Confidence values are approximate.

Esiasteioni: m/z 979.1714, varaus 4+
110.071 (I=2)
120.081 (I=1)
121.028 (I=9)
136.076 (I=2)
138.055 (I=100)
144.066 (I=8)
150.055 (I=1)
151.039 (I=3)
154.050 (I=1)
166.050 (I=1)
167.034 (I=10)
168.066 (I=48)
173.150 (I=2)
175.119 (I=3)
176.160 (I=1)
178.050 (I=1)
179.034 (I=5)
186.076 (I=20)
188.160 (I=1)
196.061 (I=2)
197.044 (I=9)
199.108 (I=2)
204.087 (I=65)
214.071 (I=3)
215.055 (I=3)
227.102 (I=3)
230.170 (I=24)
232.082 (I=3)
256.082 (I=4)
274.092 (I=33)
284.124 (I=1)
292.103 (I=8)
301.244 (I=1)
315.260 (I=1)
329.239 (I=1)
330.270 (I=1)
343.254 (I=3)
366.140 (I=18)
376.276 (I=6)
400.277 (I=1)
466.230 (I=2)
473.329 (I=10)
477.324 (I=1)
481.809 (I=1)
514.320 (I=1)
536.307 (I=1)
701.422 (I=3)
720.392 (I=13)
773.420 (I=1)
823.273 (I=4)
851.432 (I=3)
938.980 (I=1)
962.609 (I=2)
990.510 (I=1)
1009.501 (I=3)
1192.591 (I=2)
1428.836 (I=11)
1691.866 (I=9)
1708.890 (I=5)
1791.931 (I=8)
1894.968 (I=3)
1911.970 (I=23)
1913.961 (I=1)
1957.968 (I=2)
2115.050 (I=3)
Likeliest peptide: (tmt)-LGN(HexNAc4Hex5NeuAc2)WSAMPSC(cam)K(tmt)
Confidence: very likely, 90%
Could also be: none close
Mods: a TMT 6/10/11-plex tag on the N-terminus, an N-glycan of composition HexNAc4Hex5NeuAc2 on N3, carbamidomethylation on C10 and a TMT 6/10/11-plex tag on K11 | Formula: C153[13C]8H259N23[15N]2O81S2 | Calculated mass: 3912.6567 Da | Precursor error: -0.0 ppm | Backbone bonds with an ion: 8 of 10 | Protein: Beta-2-glycoprotein 1 (APOH, P02749) | Protein's organism: Homo sapiens
Explained peaks: 376.276 (y1+) | 536.307 (y2+) | 720.392 (y4+) | 851.432 (y5+) | 1009.501 (y7+) | 343.254 (b1+) | 400.277 (b2+) | 514.320 (b3+) | 315.260 (a1+) | 138.055 (oxonium HexNAc fragment) | 144.066 (oxonium HexNAc fragment) | 168.066 (oxonium HexNAc-2H2O) | 186.076 (oxonium HexNAc-H2O) | 204.087 (oxonium HexNAc) | 274.092 (oxonium NeuAc-H2O) | 292.103 (oxonium NeuAc) | 366.140 (oxonium HexHexNAc) | 1708.890 (Y0+) | 1911.970 (Y1+) | 2115.050 (Y2+) | 230.170 (intact tag)

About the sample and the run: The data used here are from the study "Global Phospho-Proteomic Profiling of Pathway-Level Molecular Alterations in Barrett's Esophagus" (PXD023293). Sample species: Homo sapiens. Recorded for this sample: material: esophageal biopsy; multiplexed: Barrett's esophagus, paired adjacent normal and non-Barrett's control biopsies. The sample was digested using trypsin. Measurements were performed with Q Exactive HF-X as the instrument. Peaks come from MaxQuant's processed lists, in which most multiply charged fragments are given as 1+.